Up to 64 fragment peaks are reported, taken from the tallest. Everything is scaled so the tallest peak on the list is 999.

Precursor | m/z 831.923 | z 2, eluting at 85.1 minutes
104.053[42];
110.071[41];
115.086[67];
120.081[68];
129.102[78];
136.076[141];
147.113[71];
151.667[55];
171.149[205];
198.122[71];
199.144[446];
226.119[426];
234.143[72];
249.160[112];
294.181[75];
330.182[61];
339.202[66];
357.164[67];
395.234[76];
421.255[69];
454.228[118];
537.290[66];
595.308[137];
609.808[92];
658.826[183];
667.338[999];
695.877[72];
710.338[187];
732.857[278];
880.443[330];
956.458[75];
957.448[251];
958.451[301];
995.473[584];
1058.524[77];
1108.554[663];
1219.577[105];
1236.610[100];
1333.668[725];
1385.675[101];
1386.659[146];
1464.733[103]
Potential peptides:
1) VVMPQIDGIDAETFK (high)
Modified residues: none
Molecular formula: C74H119N17O24S
Calculated monoisotopic mass: 1661.8335 Da
Share of listed intensity explained: 78%
Cleavages seen: 11 of 14
Protein match: Glycosyl transferase (TGME49_318730, A0A125YMZ8)
Position in protein: 300-314
Taxon: Toxoplasma gondii
Measured neutral mass: 1661.831 Da
Residues the ladder does not order: G8-I9, A11-E12
Peak assignments: 147.11 (y1), 294.18 (y2), 395.23 (y3), 595.31 (y5), 710.34 (y6), 880.44 (y8), 995.47 (y9), 1108.55 (y10), 1236.61 (y11), 1333.67 (y12), 667.34 (y12 2+), 732.86 (y13 2+), 199.14 (b2), 330.18 (b3), 129.10 (y1-H2O), 1219.58 (y11-NH3), 609.81 (y11-H2O 2+), 658.83 (y12-NH3 2+), 537.29 (b5-H2O), 171.15 (a2), 198.12 (int(PQ-CO)), 226.12 (int(PQ)), 339.20 (int(PQI)), 454.23 (int(PQID)), 104.05 (Imm-M), 120.08 (Imm-F)

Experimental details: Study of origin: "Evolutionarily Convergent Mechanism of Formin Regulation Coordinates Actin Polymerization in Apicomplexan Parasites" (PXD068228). The sample comes from Toxoplasma gondii ME49. Conditions of this sample: strain: ME49; extract: in-gel tryptic digest. Protease for the digest: trypsin. MS used: Orbitrap Eclipse.